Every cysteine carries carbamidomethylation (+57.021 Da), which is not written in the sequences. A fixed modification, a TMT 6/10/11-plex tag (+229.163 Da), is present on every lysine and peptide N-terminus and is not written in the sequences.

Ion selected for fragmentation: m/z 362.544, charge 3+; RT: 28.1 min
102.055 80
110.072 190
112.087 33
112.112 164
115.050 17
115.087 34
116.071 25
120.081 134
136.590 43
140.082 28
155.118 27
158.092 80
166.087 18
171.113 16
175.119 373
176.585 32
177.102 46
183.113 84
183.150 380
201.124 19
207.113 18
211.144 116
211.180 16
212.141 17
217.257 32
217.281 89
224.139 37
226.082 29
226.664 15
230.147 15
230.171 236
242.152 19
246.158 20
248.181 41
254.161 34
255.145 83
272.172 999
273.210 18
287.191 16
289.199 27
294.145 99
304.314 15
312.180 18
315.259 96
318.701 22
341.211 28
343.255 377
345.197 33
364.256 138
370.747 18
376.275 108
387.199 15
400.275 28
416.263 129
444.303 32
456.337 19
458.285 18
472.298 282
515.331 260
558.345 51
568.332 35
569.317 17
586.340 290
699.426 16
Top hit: IENLDPR (strong, 95%)
Modifications: only the fixed ones | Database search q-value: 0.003 | Neutral mass: 1084.610 Da | Residues the ladder does not order: none
Assignments:
ion	m/z
immonium E	102.055
immonium R-NH3	112.087
y2++	136.590
y1-NH3	158.092
y1	175.119
tag ion	230.171
y2-H2O	254.161
y2-NH3	255.145
y2	272.172
a1	315.259
b1	343.255
y3	387.199
a2	444.303
b2	472.298
a3	558.345
b3-H2O	568.332
b3-NH3	569.317
b3	586.340
b4	699.426

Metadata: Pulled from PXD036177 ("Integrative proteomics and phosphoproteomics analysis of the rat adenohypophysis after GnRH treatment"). The sample material stems from Rattus norvegicus. Recorded for this sample: material: adenohypophysis; multiplexed conditions: negative control and GnRH (gonadorelin) treated. Cleaved with trypsin. MS2 spectra: HCD, acquired on Q Exactive HF.